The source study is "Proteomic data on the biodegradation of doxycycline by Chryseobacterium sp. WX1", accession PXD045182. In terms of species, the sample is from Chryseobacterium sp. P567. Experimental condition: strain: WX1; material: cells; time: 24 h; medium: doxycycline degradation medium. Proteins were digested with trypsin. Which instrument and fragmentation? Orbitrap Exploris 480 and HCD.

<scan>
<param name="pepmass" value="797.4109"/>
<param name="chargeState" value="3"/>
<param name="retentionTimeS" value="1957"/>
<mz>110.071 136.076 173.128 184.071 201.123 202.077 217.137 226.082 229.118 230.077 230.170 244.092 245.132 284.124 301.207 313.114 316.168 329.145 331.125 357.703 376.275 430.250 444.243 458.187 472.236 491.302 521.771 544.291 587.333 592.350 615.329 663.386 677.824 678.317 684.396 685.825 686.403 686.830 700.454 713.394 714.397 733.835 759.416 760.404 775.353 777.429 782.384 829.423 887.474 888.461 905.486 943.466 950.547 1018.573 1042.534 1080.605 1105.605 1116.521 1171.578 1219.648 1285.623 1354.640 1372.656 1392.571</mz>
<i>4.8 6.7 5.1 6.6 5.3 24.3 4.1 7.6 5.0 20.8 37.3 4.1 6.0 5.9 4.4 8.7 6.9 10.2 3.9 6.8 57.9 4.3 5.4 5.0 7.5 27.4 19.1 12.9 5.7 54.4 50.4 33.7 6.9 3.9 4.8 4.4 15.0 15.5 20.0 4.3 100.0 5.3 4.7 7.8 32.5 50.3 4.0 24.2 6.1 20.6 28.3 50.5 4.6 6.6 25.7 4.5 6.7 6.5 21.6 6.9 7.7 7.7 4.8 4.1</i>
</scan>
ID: [TMT6plex]-AENAVN[Deamidated]NVENSLQNATDK[TMT6plex]
Estimated confidence: 98%
Calculated monoisotopic mass: 2389.2127 Da
Precursor mass error: -0.8 ppm
Matched intensity: 76%
Measured neutral mass: 2389.211 Da
Identified fragments: int SL-CO = 173.13; int SL = 201.12; int EN-H2O = 226.08; int VE = 229.12; int N[Deamidated]N = 230.08; intact tag = 230.17; int EN = 244.09; b1 = 301.21; int ENS-H2O = 313.11; int VN[Deamidated]N = 329.15; int ENS = 331.13; y1 = 376.28; b2 = 430.25; y6-H2O^2+ = 444.24; int N[Deamidated]NVE = 458.19; y2 = 491.30; b3 = 544.29; a4 = 587.33; y3 = 592.35; b4 = 615.33; y4 = 663.39; a5 = 686.40; b5 = 714.40; y5-H2O = 759.42; y5-NH3 = 760.40; y5 = 777.43; b6 = 829.42; y6-H2O = 887.47; y6 = 905.49; b7 = 943.47; y7 = 1018.57; b8 = 1042.53; y8 = 1105.61; b9 = 1171.58; y9 = 1219.65; b10 = 1285.62; b11-H2O = 1354.64; b11 = 1372.66